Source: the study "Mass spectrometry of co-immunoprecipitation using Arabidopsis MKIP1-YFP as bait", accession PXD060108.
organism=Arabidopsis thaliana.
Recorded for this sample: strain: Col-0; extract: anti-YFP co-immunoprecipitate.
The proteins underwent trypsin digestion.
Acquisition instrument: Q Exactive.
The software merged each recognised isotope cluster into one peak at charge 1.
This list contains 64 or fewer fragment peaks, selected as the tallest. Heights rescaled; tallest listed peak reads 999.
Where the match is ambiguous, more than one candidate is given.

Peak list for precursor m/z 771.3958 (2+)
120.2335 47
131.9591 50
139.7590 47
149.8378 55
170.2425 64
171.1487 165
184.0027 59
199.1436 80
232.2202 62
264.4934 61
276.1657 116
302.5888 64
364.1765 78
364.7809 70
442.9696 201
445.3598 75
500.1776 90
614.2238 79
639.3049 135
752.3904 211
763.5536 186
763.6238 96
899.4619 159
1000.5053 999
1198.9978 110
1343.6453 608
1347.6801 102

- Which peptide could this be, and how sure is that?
  1. VVDDITFLTFDTR (99%)

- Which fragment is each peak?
  171.15	a2
199.14	b2
276.17	y2
639.30	y5
752.39	y6
899.46	y7
1000.51	y8
1343.65	y11

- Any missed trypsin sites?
  There are none.

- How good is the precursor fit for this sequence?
  The deviation from the calculated m/z of 771.3959 is -0.2 ppm.

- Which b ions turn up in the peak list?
  b2.